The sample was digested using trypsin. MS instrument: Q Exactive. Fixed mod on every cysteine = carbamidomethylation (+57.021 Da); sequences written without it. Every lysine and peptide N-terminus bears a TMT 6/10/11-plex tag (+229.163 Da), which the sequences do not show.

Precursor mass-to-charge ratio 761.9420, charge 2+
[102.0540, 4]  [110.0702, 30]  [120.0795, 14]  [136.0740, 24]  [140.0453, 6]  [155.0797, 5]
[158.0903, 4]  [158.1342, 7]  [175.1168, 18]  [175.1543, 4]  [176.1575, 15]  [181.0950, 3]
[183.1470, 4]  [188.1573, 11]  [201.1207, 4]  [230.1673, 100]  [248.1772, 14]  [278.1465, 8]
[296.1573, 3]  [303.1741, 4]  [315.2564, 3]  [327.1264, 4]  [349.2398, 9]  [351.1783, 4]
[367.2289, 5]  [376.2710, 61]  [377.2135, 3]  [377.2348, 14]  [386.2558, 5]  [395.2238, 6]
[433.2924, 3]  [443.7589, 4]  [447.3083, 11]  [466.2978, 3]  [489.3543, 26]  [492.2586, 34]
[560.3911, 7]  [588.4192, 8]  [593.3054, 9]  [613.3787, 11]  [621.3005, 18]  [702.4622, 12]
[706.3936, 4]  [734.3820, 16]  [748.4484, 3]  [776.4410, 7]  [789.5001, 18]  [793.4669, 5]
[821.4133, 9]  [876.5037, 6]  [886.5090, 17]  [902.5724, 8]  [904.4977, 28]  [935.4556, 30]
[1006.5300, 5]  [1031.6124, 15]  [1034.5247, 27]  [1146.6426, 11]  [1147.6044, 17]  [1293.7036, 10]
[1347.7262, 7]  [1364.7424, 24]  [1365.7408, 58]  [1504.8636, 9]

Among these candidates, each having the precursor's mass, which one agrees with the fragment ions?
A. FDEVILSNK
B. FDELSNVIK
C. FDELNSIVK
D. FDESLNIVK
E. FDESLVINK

The answer is B. Tally of matched b and y ions: 8 for A, 16 for B, 12 for C, 12 for D and 10 for E.

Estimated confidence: 0.99
Annotated peaks: immonium E (102.0540); immonium F (120.0795); int LS (201.1207); intact tag (230.1673); a1 (349.2398); y1 (376.2710); b1 (377.2348); y2 (489.3543); b2 (492.2586); y3 (588.4192); a3 (593.3054); b3 (621.3005); y4 (702.4622); b4 (734.3820); y5 (789.5001); b5 (821.4133); y6 (902.5724); b6 (935.4556); a7 (1006.5300); y7 (1031.6124); b7 (1034.5247); y8 (1146.6426); b8 (1147.6044)